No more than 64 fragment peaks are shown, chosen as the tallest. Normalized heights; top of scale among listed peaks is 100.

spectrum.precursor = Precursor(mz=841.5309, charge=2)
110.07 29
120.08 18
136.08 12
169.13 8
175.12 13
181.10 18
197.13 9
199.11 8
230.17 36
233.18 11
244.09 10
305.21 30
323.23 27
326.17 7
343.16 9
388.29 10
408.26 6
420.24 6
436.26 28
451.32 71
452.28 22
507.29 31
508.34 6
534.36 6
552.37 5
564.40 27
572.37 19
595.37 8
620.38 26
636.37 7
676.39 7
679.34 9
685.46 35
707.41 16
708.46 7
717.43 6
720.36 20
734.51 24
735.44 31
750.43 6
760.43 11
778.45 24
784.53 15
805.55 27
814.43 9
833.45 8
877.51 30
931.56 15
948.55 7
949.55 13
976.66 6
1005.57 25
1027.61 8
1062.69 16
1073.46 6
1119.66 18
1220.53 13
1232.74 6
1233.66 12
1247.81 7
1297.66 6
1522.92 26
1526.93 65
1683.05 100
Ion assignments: 305.21 -> tag ion; 408.26 -> a1; 436.26 -> b1; 451.32 -> y1; 507.29 -> b2; 564.40 -> y2; 620.38 -> b3; 707.41 -> b4; 734.51 -> y4; 760.43 -> b5-H2O; 778.45 -> b5; 805.55 -> y5; 877.51 -> b6; 948.55 -> b7; 1005.57 -> b8; 1062.69 -> y8
Suggested sequence: [TMTpro]-MAISAVAGILK[TMTpro], 0.99
Mods: a TMTpro tag on the N-terminus and a TMTpro tag on K11
Precursor error: +0.9 ppm
Matched intensity: 35%
Backbone bonds with an ion: 10 of 10
Order taken from the database: none

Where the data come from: The sample derives from Python bivittatus. Sample conditions: material: heart ventricle tissue; mixed: pooled feeding timepoints (TMT multiplex). The proteins were cleaved with trypsin. MS/MS acquired on Q Exactive HF-X. Note that fragments of known charge are reported as if singly charged.